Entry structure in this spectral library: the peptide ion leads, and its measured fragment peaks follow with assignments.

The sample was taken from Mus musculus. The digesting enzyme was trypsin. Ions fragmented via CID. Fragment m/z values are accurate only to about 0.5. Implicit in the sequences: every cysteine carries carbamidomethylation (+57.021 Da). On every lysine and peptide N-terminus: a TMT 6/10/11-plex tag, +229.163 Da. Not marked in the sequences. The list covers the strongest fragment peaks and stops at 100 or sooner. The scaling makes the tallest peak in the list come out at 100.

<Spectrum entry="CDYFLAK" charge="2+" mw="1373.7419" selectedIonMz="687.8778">
<mz>230.17 248.22 362.08 375.23 376.22 377.07 390.19 407.98 447.16 489.18 489.92 504.20 505.05 505.93 514.26 527.61 541.78 560.17 574.00 595.42 602.17 605.27 606.18 608.22 609.02 609.87 625.68 626.55 629.79 635.39 636.69 639.12 640.06 642.37 646.46 648.73 651.05 652.35 653.29 653.89 655.78 656.67 660.49 661.51 662.79 664.20 665.24 666.43 667.98 670.01 671.03 672.22 672.95 673.82 675.54 676.24 677.28 678.78 679.64 681.82 695.18 707.31 710.67 717.48 718.72 731.38 747.20 774.15 787.04 789.39 815.09 816.23 818.27 842.41 852.34 865.12 870.34 872.00 887.25 897.98 900.42 901.10 919.87 928.08 929.26 944.12 985.37 999.07 1000.11 1017.13 1033.22 1127.18 1145.34 1146.61 1199.12 1216.30 1217.27 1218.30 1219.42 1220.51</mz>
<i>11 3 5 4 37 3 14 3 33 4 3 4 100 8 3 2 5 26 3 4 3 4 28 3 5 4 3 4 2 4 3 4 5 10 4 7 6 12 3 6 3 2 4 27 3 8 8 56 29 5 6 7 9 12 4 7 3 53 6 2 2 24 4 7 5 3 3 11 7 4 25 4 3 3 3 3 97 3 3 3 3 4 5 35 3 2 24 27 11 7 5 3 19 3 3 22 35 26 28 34</i>
<annotation>"" "" "a1" "" "y1" "y1 13C" "b1" "" "y2" "" "" "" "b2" "b2 13C" "" "" "" "y3" "" "" "" "" "" "" "" "" "" "" "" "" "" "" "a3" "" "" "" "" "" "" "" "" "" "" "" "" "" "" "" "b3" "" "" "" "" "" "" "" "" "prec-H2O^2+" "" "" "" "y4" "" "" "" "" "" "" "" "" "b4" "b4 13C" "" "" "" "" "y5" "" "" "" "" "" "" "b5" "b5 13C" "" "y6" "b6" "b6 13C" "" "" "" "" "" "" "" "" "" "" ""</annotation>
</Spectrum>
Estimated probability: 99%

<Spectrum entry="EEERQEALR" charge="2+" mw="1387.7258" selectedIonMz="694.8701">
<mz>359.26 437.11 451.33 460.22 488.32 506.87 515.82 551.21 599.42 607.66 608.91 616.82 638.03 642.39 652.29 655.75 664.19 664.89 672.30 673.83 676.63 677.71 685.33 686.21 731.22 745.45 755.27 772.30 773.33 823.94 883.36 884.34 901.45 1002.42 1013.40 1030.54 1101.29 1186.62 1197.47 1214.74 1231.44 1232.48 1233.52</mz>
<i>12 6 3 1 13 2 13 1 2 6 2 65 1 2 2 3 4 44 1 12 2 18 2 100 1 2 2 8 4 19 1 2 10 2 1 20 2 1 1 13 2 3 1</i>
<annotation>"y3 or b1" "" "" "" "b2 or y4" "" "y8^2+ or b6^2+" "" "" "" "" "" "" "" "" "" "" "" "" "" "" "" "" "prec-H2O^2+" "" "" "" "" "" "" "" "" "b5 or y7" "" "" "y8 or b6" "" "" "" "b8" "" "" ""</annotation>
</Spectrum>
Estimated probability: 98%

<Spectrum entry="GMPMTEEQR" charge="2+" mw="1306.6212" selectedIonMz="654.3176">
<mz>230.27 240.23 241.18 252.12 258.30 259.32 267.23 268.23 269.23 285.33 286.30 287.32 303.32 304.11 342.25 354.27 360.28 365.21 374.44 376.39 380.20 390.34 397.24 398.22 414.34 415.47 418.33 419.35 429.96 431.43 432.27 433.21 489.46 494.28 509.30 515.33 544.28 561.24 588.33 600.88 601.86 615.80 618.26 619.21 621.56 622.45 623.39 624.39 628.08 631.35 632.41 633.42 636.33 637.33 638.05 644.50 645.69 647.17 648.41 662.33 703.46 719.34 729.18 747.32 793.28 830.40 832.41 848.34 858.47 873.36 876.46 890.49 961.30 977.46 987.51 1004.73 1005.52 1021.38 1022.42 1078.57 1105.37 1132.43 1133.59 1135.63 1149.47 1150.49 1151.47 1152.42 1153.60</mz>
<i>8 2 1 2 1 3 2 3 3 3 8 17 54 3 2 1 2 2 1 1 2 22 3 2 3 2 42 2 4 1 23 1 1 2 1 2 1 3 2 8 49 1 4 15 1 7 2 6 3 2 18 5 4 3 2 1 57 2 2 3 2 2 3 14 3 2 1 5 3 2 52 68 1 9 1 5 100 6 1 11 2 1 19 2 10 18 10 15 14</i>
<annotation>"" "" "" "" "" "a1" "" "" "" "y2-H2O" "y2-NH3" "b1" "y2" "" "" "" "" "" "" "" "" "a2" "y6^2+" "" "y3-H2O" "" "b2" "b2 13C" "" "" "y3" "y3 13C" "" "" "" "" "" "y4" "" "" "" "" "" "" "" "" "" "" "" "" "" "" "" "" "" "" "prec-H2O^2+" "" "" "y5" "" "" "" "b5" "y6" "" "" "" "b6-H2O" "y7-NH3" "b6" "y7" "" "a7" "" "" "b7" "y8" "y8 13C" "" "" "" "b8" "" "" "" "" "" ""</annotation>
</Spectrum>
Estimated probability: 99%

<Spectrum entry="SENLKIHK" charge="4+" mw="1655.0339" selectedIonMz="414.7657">
<mz>139.99 155.99 157.01 157.99 175.05 212.06 230.15 231.07 234.28 248.14 251.23 255.08 256.28 257.22 272.08 273.29 287.23 303.30 311.12 313.53 314.28 331.15 334.79 342.59 357.64 375.18 376.15 377.19 381.84 385.10 392.61 393.56 396.65 398.61 402.32 403.26 405.73 406.75 408.88 409.74 410.52 418.33 427.57 433.60 444.18 452.22 458.15 464.24 466.29 470.17 471.00 475.84 489.14 495.09 498.19 500.29 501.48 509.82 513.20 514.03 514.82 515.76 516.94 529.27 539.05 556.17 557.27 558.30 571.14 572.32 580.85 599.20 600.13 610.21 626.17 627.36 635.91 637.90 654.18 655.39 670.16 671.16 672.16 673.11 674.19 675.21 684.15 783.16 896.28</mz>
<i>3 2 1 4 8 3 18 2 2 22 1 26 3 38 8 1 2 2 1 8 1 7 2 3 2 1 43 4 1 4 18 2 2 2 2 3 27 4 1 6 3 4 11 21 18 4 1 1 27 32 3 2 1 3 10 13 16 1 26 6 1 61 1 5 1 1 66 7 3 100 1 7 1 2 3 2 2 1 4 2 12 14 11 12 10 1 1 2 1</i>
<annotation>"" "" "" "" "" "" "" "" "" "" "" "" "" "y2^2+" "" "" "" "" "" "" "" "" "" "" "" "" "y1" "y1 13C" "" "" "" "" "" "" "" "" "" "" "" "" "" "" "b7^3+" "" "" "" "" "" "" "" "" "" "" "" "" "" "" "" "y2" "y2 13C" "" "b5^2+" "" "" "" "" "" "" "" "b6^2+" "" "" "" "" "y3" "" "" "" "" "" "y7^2+" "" "" "b4" "" "" "" "" ""</annotation>
</Spectrum>
Estimated probability: 95%

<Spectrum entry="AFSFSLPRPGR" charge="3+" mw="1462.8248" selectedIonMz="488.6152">
<mz>173.04 175.08 216.91 230.11 234.79 237.17 254.14 262.49 268.96 273.14 274.36 283.13 291.72 301.22 311.05 311.99 329.12 330.31 332.37 339.56 348.29 367.36 371.43 376.24 383.23 384.82 385.54 388.52 391.46 402.71 418.75 426.14 431.06 435.93 448.10 449.91 451.00 452.87 456.68 458.68 461.96 462.57 463.49 465.01 468.74 470.83 472.15 472.97 474.01 474.76 476.90 478.66 479.90 482.60 484.53 491.36 506.15 508.68 517.20 522.12 522.96 530.98 535.08 540.16 553.91 555.00 560.12 565.18 566.19 568.31 582.10 583.00 604.15 617.61 618.24 638.03 644.54 645.44 652.70 653.77 654.92 655.94 661.06 682.17 683.33 695.15 703.16 723.74 741.01 751.10 752.18 765.09 765.97 769.20 770.25 861.11 864.22 882.26 883.26 980.28</mz>
<i>2 4 2 5 2 2 2 2 2 2 3 14 10 4 4 2 19 3 2 3 4 2 1 22 2 4 3 2 3 4 7 3 3 4 3 2 2 10 6 3 2 56 5 4 2 2 4 11 12 3 3 28 8 47 1 2 2 3 7 9 2 2 13 3 2 2 2 68 10 10 25 9 2 10 7 2 2 41 2 100 72 6 2 15 3 2 3 5 2 20 7 6 2 34 8 3 3 5 3 2</i>
<annotation>"" "y1" "" "" "" "" "" "" "" "" "" "" "y5^2+" "" "y3-H2O" "" "y3" "" "" "" "" "" "" "b5-H2O^2+" "" "" "" "" "" "" "" "" "" "" "b2" "" "" "" "" "" "" "" "" "" "" "" "" "" "" "" "" "" "" "prec-H2O^3+" "" "" "" "y9^2+" "" "" "" "" "b3" "" "" "" "" "y5-NH3" "y5-NH3 13C" "b8^2+" "y5 or y10^2+" "" "" "" "" "" "" "b10^2+" "" "" "" "" "" "b4" "b4 13C" "" "" "" "" "" "" "" "" "b5" "b5 13C" "" "" "b6" "b6 13C" ""</annotation>
</Spectrum>
Estimated probability: 99%